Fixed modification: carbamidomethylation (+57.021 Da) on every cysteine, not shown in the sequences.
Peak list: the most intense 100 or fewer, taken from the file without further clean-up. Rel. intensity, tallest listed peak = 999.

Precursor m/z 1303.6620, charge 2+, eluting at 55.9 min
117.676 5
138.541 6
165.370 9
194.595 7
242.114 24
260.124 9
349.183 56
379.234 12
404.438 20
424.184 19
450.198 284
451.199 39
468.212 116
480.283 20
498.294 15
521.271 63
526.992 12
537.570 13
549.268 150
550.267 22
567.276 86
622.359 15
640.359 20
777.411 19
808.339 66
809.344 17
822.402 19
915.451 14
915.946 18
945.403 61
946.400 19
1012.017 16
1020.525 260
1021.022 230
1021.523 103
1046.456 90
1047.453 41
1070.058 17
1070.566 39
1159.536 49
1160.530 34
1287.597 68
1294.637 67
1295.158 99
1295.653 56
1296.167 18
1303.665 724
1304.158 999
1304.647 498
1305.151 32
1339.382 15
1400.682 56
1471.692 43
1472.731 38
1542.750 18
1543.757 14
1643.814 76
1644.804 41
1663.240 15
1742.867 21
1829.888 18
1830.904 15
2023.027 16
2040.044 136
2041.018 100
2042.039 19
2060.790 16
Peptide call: [Gln->pyro-Glu]-QPTGTVPLSVTAALQLTHSQEDSSR
Conf.: very high, 99%
Modified residues: cyclisation to pyroglutamate on the N-terminus | Calculated mass: 2605.2984 Da | Mass error: +4.2 ppm | Explained intensity: 82% | Cleavages seen: 14 of 24 | Protein: Polyhomeotic-like protein 2 (PHC2, Q8IXK0) | Taxon: Homo sapiens | Neutral mass: 2605.309 Da | Order not fixed by the main ion series: Q1-T5, P7-L8, S19-D22, S23-R25
Peak labels:
- int(TGT-H2O), 242.114
- int(TGT), 260.124
- y_3, 349.183
- b_5-H2O, 450.198
- b_5-H2O 13C, 451.199
- b_5, 468.212
- int(PLSVT), 498.294
- b_6-H2O, 549.268
- b_6-H2O 13C, 550.267
- b_6, 567.276
- b_8, 777.411
- y_7, 808.339
- y_7 13C, 809.344
- y_15++, 822.402
- y_17++, 915.451
- y_17++ 13C, 915.946
- y_8, 945.403
- y_8 13C, 946.400
- y_19-NH3++, 1012.017
- y_19++, 1020.525
- y_19++ 13C, 1021.022
- y_19++ 13C2, 1021.523
- y_9, 1046.456
- y_9 13C, 1047.453
- y_20++, 1070.058
- y_20++ 13C, 1070.566
- y_10, 1159.536
- y_10 13C, 1160.530
- y_11, 1287.597
- parent-H2O++, 1294.637
- parent-NH3++, 1295.158
- parent-NH3++ 13C, 1295.653
- parent++, 1303.665
- parent++ 13C, 1304.158
- y_12, 1400.682
- y_13, 1471.692
- y_14, 1542.750
- y_14 13C, 1543.757
- y_15, 1643.814
- y_15 13C, 1644.804
- y_16, 1742.867
- y_17, 1829.888
- y_17 13C, 1830.904
- y_19-NH3, 2023.027
- y_19, 2040.044

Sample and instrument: organism=Homo sapiens. Digestion protease: trypsin. Ion dissociation was performed by HCD.